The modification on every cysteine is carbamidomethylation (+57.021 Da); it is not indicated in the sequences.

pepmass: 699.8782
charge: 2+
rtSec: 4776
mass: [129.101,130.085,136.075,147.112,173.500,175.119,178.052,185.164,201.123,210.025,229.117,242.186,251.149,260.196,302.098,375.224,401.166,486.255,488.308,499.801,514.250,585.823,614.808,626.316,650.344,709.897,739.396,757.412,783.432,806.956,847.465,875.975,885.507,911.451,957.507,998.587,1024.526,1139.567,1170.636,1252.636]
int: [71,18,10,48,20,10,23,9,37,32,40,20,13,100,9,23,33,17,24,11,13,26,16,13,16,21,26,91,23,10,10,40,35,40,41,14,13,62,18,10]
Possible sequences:
  VEGDLKGPDIDIK, confident
Formula: C61H103N15O22 | Matched intensity: 74% | Organism: Mus musculus | Precursor neutral mass: 1397.742 Da
Ions assigned: y1 = 147.11, y2 = 260.20, y3 = 375.22, y4 = 488.31, y7 = 757.41, y8 = 885.51, y9 = 998.59, y9++ = 499.80, y11 = 1170.64, y11++ = 585.82, y12++ = 650.34, b2 = 229.12, b4 = 401.17, b5 = 514.25, b9 = 911.45, b10 = 1024.53, b11 = 1139.57, b12 = 1252.64, y1-H2O = 129.10, y1-NH3 = 130.09, y2-H2O = 242.19, y7-H2O = 739.40, a2 = 201.12, a5 = 486.26, int. EGD = 302.10

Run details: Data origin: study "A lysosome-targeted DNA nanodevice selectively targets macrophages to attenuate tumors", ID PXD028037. Sample source (organism): Mus musculus. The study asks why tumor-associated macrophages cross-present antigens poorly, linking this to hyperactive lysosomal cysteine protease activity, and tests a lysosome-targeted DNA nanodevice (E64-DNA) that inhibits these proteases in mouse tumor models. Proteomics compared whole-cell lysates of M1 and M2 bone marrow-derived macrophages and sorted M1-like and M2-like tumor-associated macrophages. The protein sample was treated with trypsin for digestion. Mass spectrometer: Orbitrap Fusion Lumos. Fragmentation method: HCD.